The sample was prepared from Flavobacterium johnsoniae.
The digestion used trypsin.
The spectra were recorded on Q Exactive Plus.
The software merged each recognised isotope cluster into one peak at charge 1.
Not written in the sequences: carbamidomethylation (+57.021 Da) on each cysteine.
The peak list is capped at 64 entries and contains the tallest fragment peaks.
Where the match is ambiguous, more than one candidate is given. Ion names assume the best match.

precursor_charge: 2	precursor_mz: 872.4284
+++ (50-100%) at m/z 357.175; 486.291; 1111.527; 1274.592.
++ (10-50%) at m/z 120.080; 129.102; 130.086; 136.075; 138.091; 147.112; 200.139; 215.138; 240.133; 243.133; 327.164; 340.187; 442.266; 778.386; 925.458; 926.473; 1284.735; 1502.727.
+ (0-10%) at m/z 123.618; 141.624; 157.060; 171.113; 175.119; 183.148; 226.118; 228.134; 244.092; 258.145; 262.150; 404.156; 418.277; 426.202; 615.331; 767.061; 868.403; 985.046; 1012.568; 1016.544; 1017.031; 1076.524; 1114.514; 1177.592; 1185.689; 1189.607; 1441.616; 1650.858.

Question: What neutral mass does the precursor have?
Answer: (m/z − 1.00728) × 2 = 1742.842 Da.

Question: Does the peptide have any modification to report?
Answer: No modification to report.

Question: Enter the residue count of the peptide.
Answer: Number of residues: 14.

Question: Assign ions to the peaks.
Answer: 486.291 = y4+ | 1274.592 = y10+ | 1111.527 = y9+ | 357.175 = b3+ | 200.139 = internal NI-CO | 243.133 = b2+ | 215.138 = a2+ | 129.102 = y1-H2O+ | 136.075 = imm Y | 120.080 = imm F | 147.112 = y1+ | 925.458 = y7+ | 340.187 = internal EPL | 130.086 = y1-NH3+ | 615.331 = y5+ | 228.134 = internal NI | 258.145 = y2-H2O+ | 244.092 = internal EN

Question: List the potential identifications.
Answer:
* IENIYGEFYEPLEK (prob. 99%)

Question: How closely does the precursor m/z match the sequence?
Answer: +1.1 ppm, based on a calculated m/z of 872.4274.

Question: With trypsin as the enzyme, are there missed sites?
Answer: Zero missed sites.

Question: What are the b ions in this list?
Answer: b2 and b3.